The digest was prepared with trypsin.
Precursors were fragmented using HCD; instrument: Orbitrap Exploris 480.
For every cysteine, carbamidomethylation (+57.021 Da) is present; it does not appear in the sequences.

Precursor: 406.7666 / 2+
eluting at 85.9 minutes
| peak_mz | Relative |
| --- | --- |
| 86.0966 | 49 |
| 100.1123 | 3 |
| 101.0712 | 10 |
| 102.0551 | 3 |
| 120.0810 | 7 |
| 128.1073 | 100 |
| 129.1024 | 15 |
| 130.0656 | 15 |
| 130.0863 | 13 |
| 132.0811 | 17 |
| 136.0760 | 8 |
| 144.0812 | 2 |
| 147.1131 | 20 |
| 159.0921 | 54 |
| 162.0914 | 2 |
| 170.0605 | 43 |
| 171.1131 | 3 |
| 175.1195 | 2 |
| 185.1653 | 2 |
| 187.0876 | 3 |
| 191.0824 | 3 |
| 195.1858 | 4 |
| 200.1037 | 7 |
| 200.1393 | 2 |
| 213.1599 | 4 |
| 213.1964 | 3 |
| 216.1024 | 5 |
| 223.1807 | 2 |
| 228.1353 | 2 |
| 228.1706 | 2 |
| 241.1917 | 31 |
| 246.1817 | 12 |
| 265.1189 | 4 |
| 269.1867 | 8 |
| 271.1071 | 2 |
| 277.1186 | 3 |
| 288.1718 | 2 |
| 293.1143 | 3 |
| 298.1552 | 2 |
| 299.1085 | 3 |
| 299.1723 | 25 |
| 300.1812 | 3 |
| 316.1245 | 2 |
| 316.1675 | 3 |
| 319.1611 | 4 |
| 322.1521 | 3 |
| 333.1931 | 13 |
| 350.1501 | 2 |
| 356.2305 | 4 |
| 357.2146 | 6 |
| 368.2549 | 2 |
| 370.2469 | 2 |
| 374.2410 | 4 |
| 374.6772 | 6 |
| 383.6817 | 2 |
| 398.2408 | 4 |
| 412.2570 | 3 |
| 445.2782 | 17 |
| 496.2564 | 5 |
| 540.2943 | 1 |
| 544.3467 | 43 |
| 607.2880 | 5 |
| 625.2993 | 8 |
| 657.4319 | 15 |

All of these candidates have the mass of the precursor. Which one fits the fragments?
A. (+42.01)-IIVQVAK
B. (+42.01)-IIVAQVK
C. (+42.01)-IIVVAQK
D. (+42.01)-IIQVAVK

Best fit: B
Matched b and y fragment ions: 6 for A, 8 for B, 6 for C and 5 for D.

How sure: highly likely
Annotated peaks: 86.0966 (L/I immonium) | 101.0712 (Q immonium) | 128.1073 (a1) | 129.1024 (y1-H2O) | 130.0863 (y1-NH3) | 147.1131 (y1) | 171.1131 (int. VA) | 185.1653 (int. IV-CO) | 200.1037 (int. AQ) | 200.1393 (int. QV-CO) | 213.1599 (int. IV) | 228.1353 (int. QV) | 228.1706 (y2-H2O) | 241.1917 (a2) | 246.1817 (y2) | 269.1867 (b2) | 299.1723 (int. VAQ) | 356.2305 (y3-H2O) | 357.2146 (y3-NH3) | 368.2549 (b3) | 374.2410 (y3) | 398.2408 (int. VAQV) | 412.2570 (int. IVAQ) | 445.2782 (y4) | 544.3467 (y5) | 657.4319 (y6)